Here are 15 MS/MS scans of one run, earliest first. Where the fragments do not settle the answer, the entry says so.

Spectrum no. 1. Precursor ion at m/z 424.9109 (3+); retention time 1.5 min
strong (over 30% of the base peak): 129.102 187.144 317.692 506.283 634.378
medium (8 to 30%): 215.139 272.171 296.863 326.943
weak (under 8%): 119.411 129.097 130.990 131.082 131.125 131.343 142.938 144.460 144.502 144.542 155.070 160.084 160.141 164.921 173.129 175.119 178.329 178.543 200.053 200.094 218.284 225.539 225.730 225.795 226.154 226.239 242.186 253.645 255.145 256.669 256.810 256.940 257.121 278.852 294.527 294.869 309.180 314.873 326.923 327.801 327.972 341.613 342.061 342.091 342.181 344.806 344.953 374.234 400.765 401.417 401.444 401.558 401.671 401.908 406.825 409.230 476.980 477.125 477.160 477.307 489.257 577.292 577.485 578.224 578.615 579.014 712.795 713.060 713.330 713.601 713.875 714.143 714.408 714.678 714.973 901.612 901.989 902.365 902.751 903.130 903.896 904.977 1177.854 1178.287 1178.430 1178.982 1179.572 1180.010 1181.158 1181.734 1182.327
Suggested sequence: no confident match

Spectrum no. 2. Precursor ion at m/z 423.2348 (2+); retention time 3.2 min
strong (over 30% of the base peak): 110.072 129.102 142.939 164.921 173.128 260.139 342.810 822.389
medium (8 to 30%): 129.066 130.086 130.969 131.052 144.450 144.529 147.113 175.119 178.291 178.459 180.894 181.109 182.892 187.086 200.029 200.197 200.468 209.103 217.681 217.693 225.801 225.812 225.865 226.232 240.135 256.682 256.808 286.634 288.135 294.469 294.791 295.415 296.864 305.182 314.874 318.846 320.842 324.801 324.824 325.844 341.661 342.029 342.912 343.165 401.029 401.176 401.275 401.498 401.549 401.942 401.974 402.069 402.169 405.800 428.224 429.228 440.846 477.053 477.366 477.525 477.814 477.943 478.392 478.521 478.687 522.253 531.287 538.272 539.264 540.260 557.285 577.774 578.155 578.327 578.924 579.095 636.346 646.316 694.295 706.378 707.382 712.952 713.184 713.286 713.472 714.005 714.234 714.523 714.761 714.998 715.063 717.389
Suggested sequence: no reliable match

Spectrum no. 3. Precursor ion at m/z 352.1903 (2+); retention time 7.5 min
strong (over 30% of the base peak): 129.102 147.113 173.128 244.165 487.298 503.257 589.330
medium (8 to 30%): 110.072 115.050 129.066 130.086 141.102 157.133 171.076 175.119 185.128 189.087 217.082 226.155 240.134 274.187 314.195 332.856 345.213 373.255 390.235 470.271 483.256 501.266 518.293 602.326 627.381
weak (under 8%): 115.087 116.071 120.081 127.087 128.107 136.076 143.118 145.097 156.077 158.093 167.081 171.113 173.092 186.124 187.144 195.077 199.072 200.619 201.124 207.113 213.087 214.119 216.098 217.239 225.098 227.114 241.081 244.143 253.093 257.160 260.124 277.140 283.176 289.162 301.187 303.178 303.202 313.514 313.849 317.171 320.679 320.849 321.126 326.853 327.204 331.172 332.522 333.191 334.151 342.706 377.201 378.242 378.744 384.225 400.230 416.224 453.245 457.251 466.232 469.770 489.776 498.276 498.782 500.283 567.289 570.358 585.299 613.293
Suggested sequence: unknown

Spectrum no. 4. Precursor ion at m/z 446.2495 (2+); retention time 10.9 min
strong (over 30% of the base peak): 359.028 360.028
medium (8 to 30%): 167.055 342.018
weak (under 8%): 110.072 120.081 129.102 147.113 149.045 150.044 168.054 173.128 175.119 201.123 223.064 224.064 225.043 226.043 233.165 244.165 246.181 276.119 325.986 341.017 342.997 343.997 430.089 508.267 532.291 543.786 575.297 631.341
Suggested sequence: FISGDKPK
Reliability: 0.55
Other candidates: other, 0.45
Labelled peaks:
  120.081 Imm-F
  129.102 y1-H2O
  147.113 y1
  233.165 a2
  244.165 y2
  631.341 y6

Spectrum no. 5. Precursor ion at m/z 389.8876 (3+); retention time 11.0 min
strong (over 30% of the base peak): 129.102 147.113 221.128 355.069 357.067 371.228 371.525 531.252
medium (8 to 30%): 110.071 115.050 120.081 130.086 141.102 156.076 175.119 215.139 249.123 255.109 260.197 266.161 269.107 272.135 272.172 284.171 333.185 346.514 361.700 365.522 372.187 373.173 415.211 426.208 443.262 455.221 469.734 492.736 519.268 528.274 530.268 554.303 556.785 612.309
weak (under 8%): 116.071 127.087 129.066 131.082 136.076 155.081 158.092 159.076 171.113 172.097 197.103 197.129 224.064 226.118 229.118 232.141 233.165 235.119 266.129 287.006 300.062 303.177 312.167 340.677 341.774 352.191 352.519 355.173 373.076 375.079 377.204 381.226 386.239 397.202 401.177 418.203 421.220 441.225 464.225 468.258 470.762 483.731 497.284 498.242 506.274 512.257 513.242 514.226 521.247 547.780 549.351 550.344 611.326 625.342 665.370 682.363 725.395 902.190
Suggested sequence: K[GG]SIIGSSPHK
Reliability: 0.85
Other candidates: other, 0.15
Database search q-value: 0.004 | Protein match: Ca2-dependent lipid-binding protein CLB1/vesicle protein vp115/Granuphilin A, contains C2 domain (A0A0F7SPG2)
Labelled peaks:
  110.071 Imm-H
  129.102 y1-H2O
  130.086 y1-NH3
  147.113 y1
  226.118 y4-NH3(2+)
  266.161 y2-H2O
  284.171 y2
  312.167 b2-H2O
  381.226 y3
  443.262 b3
  468.258 y4
  612.309 y6
  725.395 y7

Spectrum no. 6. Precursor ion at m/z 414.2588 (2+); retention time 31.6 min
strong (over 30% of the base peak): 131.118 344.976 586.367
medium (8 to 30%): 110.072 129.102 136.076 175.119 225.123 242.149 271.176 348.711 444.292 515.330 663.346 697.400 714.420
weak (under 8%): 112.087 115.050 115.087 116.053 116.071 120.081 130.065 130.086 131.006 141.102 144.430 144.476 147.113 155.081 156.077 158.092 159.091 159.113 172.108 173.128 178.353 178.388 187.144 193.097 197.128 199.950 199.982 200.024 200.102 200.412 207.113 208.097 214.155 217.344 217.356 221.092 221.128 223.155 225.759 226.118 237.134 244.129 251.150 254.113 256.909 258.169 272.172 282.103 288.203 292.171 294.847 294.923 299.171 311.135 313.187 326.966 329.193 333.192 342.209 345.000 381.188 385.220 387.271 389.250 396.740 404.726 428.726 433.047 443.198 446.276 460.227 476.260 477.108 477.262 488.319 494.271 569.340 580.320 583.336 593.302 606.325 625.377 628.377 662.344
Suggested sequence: LQAAGVIR
Reliability: 0.99
Other candidates: none
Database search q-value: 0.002 | Protein match: Molecular co-chaperone STI1 (A0A0F7SZ19)
Labelled peaks:
  112.087 Imm-R-NH3
  158.092 y1-NH3
  172.108 internal QA-CO
  175.119 y1
  200.102 internal QA
  214.155 a2
  225.123 b2-NH3
  242.149 b2
  258.169 y5(2+)
  271.176 y2-NH3
  288.203 y2
  299.171 internal AAGV
  313.187 b3
  387.271 y3
  444.292 y4
  515.330 y5
  569.340 y6-NH3
  586.367 y6
  697.400 y7-NH3
  714.420 y7

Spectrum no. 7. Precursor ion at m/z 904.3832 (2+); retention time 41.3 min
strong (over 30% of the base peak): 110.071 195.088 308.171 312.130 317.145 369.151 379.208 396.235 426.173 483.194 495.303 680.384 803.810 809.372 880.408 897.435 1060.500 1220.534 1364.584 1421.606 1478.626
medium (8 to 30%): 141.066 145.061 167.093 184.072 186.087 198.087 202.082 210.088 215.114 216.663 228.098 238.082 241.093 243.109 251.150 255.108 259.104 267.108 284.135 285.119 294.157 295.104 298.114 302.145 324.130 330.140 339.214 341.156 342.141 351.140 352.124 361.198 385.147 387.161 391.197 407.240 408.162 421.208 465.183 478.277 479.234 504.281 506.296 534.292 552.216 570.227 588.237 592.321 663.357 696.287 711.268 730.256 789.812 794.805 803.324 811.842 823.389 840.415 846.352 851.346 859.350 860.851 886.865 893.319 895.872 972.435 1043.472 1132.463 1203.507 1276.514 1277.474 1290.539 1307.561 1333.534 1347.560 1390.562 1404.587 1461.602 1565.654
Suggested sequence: no confident match

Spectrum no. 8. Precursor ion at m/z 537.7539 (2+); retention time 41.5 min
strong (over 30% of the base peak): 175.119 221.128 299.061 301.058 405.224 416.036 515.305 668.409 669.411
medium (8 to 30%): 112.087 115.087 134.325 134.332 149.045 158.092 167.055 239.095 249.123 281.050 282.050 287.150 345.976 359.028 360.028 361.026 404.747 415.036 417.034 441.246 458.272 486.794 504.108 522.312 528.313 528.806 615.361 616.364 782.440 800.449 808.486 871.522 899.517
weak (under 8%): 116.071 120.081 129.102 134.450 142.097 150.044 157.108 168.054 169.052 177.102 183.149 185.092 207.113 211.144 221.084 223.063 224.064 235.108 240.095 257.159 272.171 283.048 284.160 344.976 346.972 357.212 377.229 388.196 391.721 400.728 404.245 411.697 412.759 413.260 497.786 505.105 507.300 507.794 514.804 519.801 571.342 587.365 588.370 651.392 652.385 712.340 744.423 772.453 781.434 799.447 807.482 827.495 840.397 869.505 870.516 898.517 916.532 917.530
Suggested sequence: unidentified
A peptide near this m/z would explain some peaks: TFRPIPSVR (2+, m/z 536.82): y1 175.119, b2 249.123, b3 405.224, y4 458.272, b5 615.361, y6 668.409, b7 799.447, b8 898.517

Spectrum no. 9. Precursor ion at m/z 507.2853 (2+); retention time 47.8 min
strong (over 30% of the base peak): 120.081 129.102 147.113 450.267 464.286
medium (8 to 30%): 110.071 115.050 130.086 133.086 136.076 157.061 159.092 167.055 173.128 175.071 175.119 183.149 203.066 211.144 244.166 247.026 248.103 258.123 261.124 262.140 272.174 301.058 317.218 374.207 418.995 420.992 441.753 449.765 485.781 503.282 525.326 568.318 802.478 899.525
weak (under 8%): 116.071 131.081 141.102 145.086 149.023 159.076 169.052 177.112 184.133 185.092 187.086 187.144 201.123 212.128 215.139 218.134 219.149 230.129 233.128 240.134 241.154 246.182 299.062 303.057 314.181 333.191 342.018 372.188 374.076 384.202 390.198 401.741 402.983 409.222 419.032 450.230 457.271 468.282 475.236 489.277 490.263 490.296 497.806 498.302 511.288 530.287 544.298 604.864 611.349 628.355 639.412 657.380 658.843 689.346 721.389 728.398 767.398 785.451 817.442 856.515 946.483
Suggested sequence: NPIQATELK
Reliability: 0.35
Other candidates: other, 0.65
Labelled peaks:
  129.102 y1-H2O
  130.086 y1-NH3
  147.113 y1
  401.741 y7(2+)
  441.753 y8-NH3(2+)
  450.267 y8(2+)
  490.296 y4
  544.298 y5-NH3
  785.451 y7-NH3
  802.478 y7
  899.525 y8

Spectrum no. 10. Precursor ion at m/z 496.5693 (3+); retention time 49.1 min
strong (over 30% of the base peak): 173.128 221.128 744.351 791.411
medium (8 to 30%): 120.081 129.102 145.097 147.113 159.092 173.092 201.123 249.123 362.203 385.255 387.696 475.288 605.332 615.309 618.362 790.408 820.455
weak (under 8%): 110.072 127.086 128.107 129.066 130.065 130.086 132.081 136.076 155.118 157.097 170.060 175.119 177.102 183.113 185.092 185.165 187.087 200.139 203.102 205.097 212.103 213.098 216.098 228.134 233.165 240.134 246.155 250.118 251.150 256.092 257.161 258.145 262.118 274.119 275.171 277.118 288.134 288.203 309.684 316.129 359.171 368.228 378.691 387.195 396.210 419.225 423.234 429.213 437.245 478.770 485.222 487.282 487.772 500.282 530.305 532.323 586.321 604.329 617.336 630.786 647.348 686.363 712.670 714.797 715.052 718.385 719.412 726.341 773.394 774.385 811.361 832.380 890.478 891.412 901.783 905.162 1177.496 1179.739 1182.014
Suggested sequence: NLGSFHSYYSGQK
Reliability: 0.80
Other candidates: other, 0.20
Labelled peaks:
  110.072 Imm-H
  120.081 Imm-F
  129.102 y1-H2O
  130.086 y1-NH3
  136.076 Imm-Y
  147.113 y1
  200.139 a2
  228.134 b2
  257.161 a3
  258.145 y2-NH3
  275.171 y2
  419.225 y4
  485.222 y8(2+)
  630.786 y11(2+)
  832.380 y7
Likely co-fragmented peptide: TFEDDPLR (2+, m/z 496.74): y1 175.119, b2 249.123, y2 288.203, y3 385.255, y4 500.282, y5 615.309, y6 744.351

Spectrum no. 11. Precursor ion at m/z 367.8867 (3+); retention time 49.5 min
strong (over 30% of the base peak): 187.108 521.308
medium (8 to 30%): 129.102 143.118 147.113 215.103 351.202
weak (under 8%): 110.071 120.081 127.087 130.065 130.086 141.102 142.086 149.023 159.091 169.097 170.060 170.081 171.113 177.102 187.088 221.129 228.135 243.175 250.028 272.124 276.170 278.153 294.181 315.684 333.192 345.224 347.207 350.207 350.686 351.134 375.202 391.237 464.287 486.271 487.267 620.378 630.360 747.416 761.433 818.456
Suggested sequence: LGIANK[GG]LMK
Reliability: 0.90
Other candidates: none
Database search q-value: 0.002 | Protein match: Acyl-n-acyltransferase (A0A0F7SS71)
Labelled peaks:
  129.102 y1-H2O
  130.086 y1-NH3
  143.118 a2
  147.113 y1
  171.113 b2
  278.153 y2
  347.207 b6-H2O(2+)
  391.237 y3
  486.271 y8-NH3(2+)
  747.416 y5
  818.456 y6

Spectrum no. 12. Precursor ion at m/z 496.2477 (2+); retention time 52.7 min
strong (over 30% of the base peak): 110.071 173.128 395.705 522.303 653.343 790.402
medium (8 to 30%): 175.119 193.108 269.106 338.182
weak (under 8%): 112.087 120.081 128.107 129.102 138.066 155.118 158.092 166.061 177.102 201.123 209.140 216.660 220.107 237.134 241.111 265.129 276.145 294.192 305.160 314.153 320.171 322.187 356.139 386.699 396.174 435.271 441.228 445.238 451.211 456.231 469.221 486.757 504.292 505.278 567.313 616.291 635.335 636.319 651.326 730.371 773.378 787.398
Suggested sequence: GFGYGTVYK
Reliability: 0.60
Other candidates: other, 0.40
Labelled peaks:
  120.081 Imm-F
  129.102 y1-H2O
  177.102 a2
  567.313 y5
  730.371 y6
  787.398 y7
Likely co-fragmented peptide: TVHMSLFR (2+, m/z 495.76): y1 175.119, b2 201.123, y2 322.187, b3 338.182, y3 435.271, b4 469.221, y4 522.303, y5 653.343, y6 790.402

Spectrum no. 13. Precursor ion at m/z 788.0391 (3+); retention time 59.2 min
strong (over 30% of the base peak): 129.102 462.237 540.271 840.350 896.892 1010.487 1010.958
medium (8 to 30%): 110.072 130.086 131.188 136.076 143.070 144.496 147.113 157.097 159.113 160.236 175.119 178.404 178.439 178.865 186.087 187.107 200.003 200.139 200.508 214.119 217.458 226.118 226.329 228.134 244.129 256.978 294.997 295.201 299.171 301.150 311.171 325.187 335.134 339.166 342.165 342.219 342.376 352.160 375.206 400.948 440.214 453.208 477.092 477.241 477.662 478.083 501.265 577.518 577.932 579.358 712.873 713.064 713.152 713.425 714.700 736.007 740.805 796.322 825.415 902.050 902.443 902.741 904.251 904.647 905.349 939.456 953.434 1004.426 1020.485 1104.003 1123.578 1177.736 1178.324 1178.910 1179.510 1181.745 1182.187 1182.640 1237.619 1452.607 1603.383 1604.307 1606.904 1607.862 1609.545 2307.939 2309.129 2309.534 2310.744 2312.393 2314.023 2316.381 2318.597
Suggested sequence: GVSVNLIAQHDSHGEYDPMHR
Reliability: 0.90
Other candidates: none
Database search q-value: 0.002 | Protein match: Cytochrome b-c1 complex subunit Rieske, mitochondrial (A0A0F7SN54)
Labelled peaks:
  110.072 Imm-H
  129.102 a2
  136.076 Imm-Y
  157.097 b2
  175.119 y1
  226.118 b3-H2O
  244.129 b3
  301.150 internal SVN
  325.187 b4-H2O
  440.214 b5-NH3
  540.271 y4
  736.007 y19(3+)
  740.805 y12(2+)
  796.322 y13-NH3(2+)
  840.350 y14(2+)
  896.892 y15(2+)
  953.434 y16(2+)
  1004.426 y8

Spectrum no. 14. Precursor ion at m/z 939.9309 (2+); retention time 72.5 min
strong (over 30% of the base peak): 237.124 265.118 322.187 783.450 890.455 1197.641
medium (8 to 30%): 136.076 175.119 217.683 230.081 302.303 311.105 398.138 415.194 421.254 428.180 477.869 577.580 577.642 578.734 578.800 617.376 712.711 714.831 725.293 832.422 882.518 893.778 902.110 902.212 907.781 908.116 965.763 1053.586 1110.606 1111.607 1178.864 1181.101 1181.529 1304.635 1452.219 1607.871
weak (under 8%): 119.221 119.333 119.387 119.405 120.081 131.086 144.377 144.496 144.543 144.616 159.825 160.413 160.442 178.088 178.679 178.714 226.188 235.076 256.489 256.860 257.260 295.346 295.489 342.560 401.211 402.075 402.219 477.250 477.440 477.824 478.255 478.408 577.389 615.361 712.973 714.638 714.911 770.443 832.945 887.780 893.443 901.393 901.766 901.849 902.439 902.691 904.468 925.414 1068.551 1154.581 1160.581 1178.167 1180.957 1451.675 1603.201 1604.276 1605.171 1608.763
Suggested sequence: no peptide assigned

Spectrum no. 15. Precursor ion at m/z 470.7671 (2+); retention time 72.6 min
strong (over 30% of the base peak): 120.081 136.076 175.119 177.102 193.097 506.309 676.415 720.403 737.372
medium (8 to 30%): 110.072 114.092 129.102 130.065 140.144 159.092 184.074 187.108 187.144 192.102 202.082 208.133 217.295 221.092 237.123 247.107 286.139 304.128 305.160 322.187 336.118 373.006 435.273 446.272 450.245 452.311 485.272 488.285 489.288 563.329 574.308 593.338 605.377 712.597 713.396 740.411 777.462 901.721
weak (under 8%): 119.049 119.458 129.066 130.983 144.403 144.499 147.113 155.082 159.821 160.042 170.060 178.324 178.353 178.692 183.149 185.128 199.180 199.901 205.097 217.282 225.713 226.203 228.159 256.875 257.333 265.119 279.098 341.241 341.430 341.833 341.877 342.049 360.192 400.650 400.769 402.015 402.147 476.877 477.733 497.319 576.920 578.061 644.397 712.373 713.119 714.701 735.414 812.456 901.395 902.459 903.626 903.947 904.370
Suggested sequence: YTLLFQR
Reliability: 0.90
Other candidates: none
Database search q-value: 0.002 | Protein match: Duf455-domain-containing protein (A0A0F7SHU1)
Labelled peaks:
  120.081 Imm-F
  136.076 Imm-Y
  175.119 y1
  237.123 a2
  247.107 b2-H2O
  265.119 b2
  360.192 b3-H2O
  450.245 y3
  563.329 y4
  676.415 y5
  777.462 y6
Likely co-fragmented peptide: GYDVALFR (2+, m/z 470.75): b2 221.092, y2 322.187, b3 336.118, y3 435.273, y4 506.309, y5 605.377, y6 720.403

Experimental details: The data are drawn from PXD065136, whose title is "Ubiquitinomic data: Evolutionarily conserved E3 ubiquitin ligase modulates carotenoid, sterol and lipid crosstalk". The sample originates from Phaffia rhodozyma. Proteins were extracted from 12 h cultures in urea buffer, alkylated with iodoacetamide, digested with trypsin and desalted on C18. K-ε-GG peptides were enriched by antibody. Analysis used nanoLC C18 on a Q Exactive HF-X in positive mode, DDA top20 with HCD. Conditions of this sample: strain: CBS 6938; material: cells; time: 12 h culture; extract: K-ε-GG ubiquitin remnant peptide enrichment. The peptides result from digestion with trypsin. Instrument: Q Exactive HF-X (fragmentation by HCD).